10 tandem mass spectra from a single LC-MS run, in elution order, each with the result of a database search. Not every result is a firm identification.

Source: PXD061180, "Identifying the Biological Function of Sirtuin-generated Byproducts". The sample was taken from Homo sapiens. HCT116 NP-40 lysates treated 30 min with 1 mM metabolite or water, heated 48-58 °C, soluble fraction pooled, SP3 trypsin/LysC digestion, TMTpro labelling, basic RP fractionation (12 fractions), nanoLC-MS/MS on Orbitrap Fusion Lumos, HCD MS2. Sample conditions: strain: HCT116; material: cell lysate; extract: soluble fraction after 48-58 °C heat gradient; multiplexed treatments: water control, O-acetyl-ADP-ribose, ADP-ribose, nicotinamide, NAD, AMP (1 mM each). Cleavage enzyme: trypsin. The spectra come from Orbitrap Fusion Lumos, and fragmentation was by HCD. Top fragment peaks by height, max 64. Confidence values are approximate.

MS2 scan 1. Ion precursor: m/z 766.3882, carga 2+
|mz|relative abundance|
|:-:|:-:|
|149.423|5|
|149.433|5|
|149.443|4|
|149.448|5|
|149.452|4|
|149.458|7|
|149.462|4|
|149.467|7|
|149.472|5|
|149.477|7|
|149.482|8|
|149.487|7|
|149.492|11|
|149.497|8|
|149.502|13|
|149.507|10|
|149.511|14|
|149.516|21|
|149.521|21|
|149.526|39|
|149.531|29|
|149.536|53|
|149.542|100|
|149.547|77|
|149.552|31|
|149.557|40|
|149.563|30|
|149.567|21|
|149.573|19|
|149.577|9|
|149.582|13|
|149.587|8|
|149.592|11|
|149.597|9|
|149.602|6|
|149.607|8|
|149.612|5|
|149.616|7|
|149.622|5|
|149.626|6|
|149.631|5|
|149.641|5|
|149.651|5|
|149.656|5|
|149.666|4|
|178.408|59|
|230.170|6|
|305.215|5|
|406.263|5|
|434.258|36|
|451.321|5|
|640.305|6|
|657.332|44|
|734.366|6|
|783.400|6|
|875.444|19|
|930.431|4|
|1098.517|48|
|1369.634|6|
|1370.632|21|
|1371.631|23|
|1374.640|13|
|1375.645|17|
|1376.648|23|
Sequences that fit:
* [TMTpro]-EPASGEPPSGSGR (confidence 60%)
What each peak is: {"y_12": 1098.517, "y_7": 657.332, "b_1": 434.258, "b_6": 875.444, "y_7-NH3": 640.305, "a_1": 406.263, "cleaved tag": 305.215, "y_10": 930.431}

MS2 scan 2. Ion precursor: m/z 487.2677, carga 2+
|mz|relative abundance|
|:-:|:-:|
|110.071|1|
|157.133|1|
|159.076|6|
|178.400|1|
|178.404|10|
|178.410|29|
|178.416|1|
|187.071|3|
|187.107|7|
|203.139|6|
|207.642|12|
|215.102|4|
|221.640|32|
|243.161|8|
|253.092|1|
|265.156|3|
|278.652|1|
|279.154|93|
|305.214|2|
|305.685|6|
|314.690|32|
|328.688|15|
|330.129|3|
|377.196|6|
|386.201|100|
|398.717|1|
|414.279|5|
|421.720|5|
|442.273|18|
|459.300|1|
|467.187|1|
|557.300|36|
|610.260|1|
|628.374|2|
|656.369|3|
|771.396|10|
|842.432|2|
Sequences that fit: unidentified

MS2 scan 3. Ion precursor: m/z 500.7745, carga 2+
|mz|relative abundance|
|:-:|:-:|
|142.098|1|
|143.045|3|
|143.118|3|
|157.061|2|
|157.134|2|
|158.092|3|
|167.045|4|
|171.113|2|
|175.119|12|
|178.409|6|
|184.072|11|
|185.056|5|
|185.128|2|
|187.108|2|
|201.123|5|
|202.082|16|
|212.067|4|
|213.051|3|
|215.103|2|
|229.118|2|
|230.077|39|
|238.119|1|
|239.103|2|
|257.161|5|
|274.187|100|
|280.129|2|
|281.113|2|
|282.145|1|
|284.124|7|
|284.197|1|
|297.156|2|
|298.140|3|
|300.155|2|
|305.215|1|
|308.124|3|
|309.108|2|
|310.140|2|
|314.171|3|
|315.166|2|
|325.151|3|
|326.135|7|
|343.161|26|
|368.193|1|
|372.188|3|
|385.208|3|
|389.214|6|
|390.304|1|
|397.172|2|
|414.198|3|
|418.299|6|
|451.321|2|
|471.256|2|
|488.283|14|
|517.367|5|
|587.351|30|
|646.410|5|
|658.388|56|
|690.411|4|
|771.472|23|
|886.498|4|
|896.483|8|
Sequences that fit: no reliable match

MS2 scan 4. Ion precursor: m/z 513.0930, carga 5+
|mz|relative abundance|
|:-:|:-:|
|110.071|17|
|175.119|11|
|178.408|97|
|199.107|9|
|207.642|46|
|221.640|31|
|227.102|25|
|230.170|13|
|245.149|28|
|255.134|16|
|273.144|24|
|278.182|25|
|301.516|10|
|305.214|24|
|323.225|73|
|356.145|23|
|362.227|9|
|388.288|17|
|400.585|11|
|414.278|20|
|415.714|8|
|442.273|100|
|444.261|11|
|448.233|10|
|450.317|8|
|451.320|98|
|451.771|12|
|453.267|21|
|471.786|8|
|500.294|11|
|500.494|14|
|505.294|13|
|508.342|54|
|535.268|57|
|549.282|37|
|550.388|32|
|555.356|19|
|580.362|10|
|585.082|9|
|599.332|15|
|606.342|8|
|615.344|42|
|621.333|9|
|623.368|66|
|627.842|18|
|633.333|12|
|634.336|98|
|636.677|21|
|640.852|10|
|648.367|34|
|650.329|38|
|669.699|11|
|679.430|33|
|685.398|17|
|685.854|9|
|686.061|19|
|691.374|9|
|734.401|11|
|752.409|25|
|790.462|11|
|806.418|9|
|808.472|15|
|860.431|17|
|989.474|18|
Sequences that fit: not identified

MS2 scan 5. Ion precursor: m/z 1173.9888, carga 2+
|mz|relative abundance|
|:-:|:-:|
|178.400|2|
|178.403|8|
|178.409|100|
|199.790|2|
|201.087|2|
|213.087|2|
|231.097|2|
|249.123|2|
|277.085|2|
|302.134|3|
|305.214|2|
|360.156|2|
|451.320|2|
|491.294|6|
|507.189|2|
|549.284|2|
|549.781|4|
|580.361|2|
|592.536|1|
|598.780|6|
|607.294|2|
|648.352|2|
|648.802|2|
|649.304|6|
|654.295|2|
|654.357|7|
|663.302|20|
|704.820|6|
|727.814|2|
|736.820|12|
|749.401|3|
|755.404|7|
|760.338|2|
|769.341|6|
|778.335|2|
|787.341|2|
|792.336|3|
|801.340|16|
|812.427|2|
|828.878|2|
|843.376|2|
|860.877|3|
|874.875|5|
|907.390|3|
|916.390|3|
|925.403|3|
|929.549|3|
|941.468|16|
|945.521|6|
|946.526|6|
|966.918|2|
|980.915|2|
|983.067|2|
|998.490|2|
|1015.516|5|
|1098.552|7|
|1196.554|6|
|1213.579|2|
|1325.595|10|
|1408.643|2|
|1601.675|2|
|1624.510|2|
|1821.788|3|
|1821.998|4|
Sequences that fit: unknown

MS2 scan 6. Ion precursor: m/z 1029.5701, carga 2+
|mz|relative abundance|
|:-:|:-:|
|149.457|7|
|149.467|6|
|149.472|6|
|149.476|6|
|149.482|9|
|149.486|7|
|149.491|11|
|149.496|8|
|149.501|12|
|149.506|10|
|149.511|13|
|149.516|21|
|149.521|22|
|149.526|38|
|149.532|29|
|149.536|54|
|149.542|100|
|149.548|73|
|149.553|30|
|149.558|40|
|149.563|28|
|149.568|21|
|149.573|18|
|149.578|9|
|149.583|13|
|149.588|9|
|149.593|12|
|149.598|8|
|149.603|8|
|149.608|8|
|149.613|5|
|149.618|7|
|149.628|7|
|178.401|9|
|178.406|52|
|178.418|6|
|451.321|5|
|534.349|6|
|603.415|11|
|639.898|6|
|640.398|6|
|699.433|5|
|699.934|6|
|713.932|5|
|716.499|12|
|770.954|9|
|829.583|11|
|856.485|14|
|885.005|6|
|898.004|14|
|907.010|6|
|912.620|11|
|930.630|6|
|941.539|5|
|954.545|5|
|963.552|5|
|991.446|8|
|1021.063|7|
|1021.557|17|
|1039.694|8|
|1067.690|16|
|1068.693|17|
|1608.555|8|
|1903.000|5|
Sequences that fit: unknown

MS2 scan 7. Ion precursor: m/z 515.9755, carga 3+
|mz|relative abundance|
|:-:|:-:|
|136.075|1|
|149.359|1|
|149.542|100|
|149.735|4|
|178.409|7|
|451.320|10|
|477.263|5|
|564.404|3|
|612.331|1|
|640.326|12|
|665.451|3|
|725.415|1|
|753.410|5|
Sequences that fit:
* [TMTpro]-GDYLQTLK[TMTpro] (confidence 98%)
Calculated monoisotopic mass: 1544.9059 Da
Protein: Protein tweety homolog 2 (TTYH2, Q9BSA4)
Protein positions: 165-172
What each peak is: {"b_3": 640.326, "y_1": 451.320, "b_2": 477.263, "b_4": 753.410, "y_2": 564.404, "y_3": 665.451, "imm Y": 136.075, "a_3": 612.331, "a_4": 725.415}

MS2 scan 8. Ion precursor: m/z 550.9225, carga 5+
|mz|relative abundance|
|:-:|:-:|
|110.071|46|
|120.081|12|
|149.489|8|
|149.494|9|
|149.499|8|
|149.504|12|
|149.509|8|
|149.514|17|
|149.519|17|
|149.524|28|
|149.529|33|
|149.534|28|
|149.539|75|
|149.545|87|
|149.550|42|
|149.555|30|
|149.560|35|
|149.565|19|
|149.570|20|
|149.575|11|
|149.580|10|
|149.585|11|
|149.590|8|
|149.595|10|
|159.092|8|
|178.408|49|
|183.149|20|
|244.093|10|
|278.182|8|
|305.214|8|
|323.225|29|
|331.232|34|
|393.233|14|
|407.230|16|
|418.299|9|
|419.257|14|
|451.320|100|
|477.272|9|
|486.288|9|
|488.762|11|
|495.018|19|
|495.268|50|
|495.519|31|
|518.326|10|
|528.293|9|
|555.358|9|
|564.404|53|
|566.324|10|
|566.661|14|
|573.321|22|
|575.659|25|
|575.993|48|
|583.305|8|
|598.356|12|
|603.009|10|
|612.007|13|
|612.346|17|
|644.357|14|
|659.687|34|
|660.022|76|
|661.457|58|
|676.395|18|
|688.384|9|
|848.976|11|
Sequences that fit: no peptide assigned

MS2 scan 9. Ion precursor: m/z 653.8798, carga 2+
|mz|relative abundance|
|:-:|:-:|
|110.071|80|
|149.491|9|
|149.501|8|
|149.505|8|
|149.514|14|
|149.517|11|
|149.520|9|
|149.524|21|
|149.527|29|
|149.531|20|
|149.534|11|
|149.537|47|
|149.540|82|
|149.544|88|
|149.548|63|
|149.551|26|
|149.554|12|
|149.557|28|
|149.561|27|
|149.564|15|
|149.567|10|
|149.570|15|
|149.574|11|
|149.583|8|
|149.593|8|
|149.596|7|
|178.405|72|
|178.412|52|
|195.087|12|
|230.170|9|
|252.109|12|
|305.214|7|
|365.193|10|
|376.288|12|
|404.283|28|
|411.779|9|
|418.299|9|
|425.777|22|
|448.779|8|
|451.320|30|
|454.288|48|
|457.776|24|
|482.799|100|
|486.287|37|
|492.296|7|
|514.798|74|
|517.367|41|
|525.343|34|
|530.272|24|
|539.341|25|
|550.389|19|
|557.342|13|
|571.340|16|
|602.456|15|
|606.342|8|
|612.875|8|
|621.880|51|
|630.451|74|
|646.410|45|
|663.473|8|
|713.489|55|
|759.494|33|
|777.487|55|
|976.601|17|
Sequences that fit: no peptide assigned

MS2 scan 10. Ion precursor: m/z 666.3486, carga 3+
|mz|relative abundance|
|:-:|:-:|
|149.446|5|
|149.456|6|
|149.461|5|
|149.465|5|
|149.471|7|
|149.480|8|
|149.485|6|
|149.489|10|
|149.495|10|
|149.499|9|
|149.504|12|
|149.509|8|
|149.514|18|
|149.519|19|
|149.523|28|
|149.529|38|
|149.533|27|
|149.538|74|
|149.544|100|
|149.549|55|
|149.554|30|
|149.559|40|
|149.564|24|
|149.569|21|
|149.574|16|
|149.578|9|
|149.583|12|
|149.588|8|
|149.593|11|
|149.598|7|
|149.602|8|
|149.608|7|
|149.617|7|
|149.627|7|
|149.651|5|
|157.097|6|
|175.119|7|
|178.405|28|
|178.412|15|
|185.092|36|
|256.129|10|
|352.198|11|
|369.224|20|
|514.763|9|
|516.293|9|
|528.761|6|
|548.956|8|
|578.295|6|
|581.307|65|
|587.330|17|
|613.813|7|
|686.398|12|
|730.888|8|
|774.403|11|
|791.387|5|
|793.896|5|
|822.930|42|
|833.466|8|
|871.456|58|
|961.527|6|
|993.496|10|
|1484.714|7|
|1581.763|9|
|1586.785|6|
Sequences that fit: unknown